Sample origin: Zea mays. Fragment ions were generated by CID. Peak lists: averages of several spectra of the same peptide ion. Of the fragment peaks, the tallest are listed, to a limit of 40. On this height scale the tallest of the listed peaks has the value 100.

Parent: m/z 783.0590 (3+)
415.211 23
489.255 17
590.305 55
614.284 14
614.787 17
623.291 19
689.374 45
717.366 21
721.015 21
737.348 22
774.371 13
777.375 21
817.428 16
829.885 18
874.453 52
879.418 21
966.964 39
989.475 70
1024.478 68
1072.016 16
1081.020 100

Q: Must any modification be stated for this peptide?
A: None.

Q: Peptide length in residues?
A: 22 residues.

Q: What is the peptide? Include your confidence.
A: SVLDSSKPQTDSLDGQVTNDLK, probability 0.99

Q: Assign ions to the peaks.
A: b4 415.211, y4 489.255, y5 590.305, b12-H2O++ 614.284, b12-H2O++ isotope 614.787, b12++ 623.291, y6 689.374, b7 717.366, y20+++ 721.015, b14++ 737.348, precursor-NH3+++ 777.375, y7 817.428, b16++ 829.885, y8 874.453, b17++ 879.418, y18++ 966.964, y9 989.475, y19++ 1024.478, y20-H2O++ 1072.016, y20++ 1081.020